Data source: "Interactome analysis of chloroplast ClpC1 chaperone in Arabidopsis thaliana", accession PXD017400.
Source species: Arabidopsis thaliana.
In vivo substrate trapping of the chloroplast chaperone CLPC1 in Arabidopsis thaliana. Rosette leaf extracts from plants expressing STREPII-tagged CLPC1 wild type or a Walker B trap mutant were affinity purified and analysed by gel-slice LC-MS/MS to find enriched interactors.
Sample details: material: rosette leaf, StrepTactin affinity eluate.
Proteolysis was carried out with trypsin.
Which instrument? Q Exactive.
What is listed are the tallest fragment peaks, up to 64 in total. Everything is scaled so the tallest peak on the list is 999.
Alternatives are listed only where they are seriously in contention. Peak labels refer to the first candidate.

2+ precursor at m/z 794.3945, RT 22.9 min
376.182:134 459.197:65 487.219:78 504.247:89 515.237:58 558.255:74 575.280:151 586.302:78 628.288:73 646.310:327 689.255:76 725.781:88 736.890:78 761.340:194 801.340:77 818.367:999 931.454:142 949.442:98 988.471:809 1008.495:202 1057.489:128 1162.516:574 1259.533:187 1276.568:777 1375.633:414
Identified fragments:
ion	m/z
y3 +NDK	376.18
y4 +Q	504.25
y5 +A	575.28
y6 +A	646.31
y7 +D	761.34
y8 +G	818.37
y9 +I	931.45
y10 +G	988.47
y11 +C[Propionamide]	1162.52
y12 +N	1276.57
y13 +V	1375.63
y4-NH3	487.22
y5-NH3	558.26
y8-NH3	801.34
y12-NH3	1259.53
Best hit: IVVNC[Propionamide]GIGDAAQNDK
Confidence: highly likely, 90%
Modified residues: propionamide on C5
Formula: C65H110N20O24S
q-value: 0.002
Protein: Large ribosomal subunit protein uL5c (RPL5, O04603)
Observed mass: 1586.774 Da